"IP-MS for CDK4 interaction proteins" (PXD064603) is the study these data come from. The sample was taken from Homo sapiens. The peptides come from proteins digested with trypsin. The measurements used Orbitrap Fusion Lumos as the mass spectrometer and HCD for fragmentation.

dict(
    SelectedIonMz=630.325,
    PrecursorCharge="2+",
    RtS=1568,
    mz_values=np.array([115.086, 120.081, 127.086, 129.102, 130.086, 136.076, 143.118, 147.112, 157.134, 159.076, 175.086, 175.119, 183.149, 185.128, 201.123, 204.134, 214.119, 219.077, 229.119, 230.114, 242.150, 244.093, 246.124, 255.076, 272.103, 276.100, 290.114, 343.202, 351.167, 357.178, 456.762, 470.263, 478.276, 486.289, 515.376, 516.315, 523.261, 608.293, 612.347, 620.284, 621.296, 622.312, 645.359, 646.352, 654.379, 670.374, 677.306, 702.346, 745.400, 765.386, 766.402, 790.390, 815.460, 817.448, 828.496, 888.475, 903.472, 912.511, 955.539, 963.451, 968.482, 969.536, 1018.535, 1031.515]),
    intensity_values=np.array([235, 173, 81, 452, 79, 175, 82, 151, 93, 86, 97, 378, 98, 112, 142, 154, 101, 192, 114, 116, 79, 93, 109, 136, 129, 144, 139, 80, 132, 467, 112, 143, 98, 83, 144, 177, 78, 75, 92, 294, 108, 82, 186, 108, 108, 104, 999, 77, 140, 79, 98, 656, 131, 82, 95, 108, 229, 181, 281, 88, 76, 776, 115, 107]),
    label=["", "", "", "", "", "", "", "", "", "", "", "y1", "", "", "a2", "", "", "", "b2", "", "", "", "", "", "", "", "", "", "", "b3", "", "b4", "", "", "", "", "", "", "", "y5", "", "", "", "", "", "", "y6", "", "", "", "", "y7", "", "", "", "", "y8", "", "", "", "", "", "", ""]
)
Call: LDQLLGPSC(pam)SR
Probability: 70%
Not ruled out: none in contention
Neutral mass: 1258.635 Da